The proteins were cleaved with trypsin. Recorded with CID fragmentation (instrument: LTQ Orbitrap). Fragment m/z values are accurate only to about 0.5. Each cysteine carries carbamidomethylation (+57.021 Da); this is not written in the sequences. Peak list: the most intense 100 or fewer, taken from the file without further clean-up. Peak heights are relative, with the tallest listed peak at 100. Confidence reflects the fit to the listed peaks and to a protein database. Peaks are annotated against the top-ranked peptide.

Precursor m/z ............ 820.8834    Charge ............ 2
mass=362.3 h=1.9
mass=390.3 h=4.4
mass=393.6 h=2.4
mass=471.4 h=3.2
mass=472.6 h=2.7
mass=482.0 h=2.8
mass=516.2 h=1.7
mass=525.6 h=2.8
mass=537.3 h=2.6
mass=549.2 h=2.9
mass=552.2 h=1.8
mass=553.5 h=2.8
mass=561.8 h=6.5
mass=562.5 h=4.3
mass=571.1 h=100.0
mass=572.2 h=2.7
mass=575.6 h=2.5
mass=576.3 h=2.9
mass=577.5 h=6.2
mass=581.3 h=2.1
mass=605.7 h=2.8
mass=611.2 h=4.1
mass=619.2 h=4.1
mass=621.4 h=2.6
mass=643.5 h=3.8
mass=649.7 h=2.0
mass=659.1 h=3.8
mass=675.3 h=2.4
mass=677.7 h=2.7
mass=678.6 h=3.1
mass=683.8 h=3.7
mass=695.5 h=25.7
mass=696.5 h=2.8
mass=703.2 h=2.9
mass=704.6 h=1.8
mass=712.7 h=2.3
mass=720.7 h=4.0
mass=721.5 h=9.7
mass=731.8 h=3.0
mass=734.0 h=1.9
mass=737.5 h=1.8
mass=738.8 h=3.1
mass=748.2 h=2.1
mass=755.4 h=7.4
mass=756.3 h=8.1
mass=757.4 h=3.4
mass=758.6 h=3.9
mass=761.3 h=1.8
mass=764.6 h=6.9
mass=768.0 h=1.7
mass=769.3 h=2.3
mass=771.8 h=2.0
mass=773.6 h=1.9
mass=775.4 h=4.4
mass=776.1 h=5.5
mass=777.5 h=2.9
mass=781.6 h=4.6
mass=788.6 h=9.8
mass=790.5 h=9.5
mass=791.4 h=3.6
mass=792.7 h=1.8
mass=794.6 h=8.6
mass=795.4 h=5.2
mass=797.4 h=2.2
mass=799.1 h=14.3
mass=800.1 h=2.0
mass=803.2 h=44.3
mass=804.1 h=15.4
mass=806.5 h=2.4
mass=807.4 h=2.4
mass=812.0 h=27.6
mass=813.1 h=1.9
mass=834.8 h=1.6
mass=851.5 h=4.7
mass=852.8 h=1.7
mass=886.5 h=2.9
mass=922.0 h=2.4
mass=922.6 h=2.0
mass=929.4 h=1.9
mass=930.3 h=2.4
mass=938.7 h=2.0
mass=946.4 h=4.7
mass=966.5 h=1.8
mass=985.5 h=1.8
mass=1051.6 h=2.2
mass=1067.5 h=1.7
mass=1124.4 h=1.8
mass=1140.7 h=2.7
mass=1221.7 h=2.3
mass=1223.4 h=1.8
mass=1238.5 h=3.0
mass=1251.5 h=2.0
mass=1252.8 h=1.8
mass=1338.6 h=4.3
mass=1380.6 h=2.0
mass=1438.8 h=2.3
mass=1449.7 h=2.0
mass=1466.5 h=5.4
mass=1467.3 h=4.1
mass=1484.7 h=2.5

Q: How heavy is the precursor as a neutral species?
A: Computed: 1639.752 Da. Method: (m/z − 1.00728) × 2.

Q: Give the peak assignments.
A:
* 390.3 = y3 +SQR
* 537.3 = y4 +F
* 695.5 = y6 +GT
* 851.5 = y7 +R
* 1140.7 = y9 +CE
* 571.1 = y9++
* 790.5 = b7
* 946.4 = b8 +R
* 1338.6 = b12
* 621.4 = y5-NH3
* 1238.5 = y10-NH3
* 812.0 = precursor-H2O++
* 696.5 = y6 isotope
* 791.4 = b7 isotope

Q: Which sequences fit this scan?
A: LSGQDCERGTFSQR
Certainty: very likely

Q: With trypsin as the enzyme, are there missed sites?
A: 1 missed, following R8.

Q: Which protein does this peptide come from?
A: 2-oxoglutarate dehydrogenase E1 component (GFL91_12770, A0A8I2GY11, Rhizobium leguminosarum), residues 662 to 675; number of other genes with the same peptide: 1.

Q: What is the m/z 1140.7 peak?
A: The identity of the m/z 1140.7 peak is y9: the last 9 residues (CERGTFSQR), charge 1+.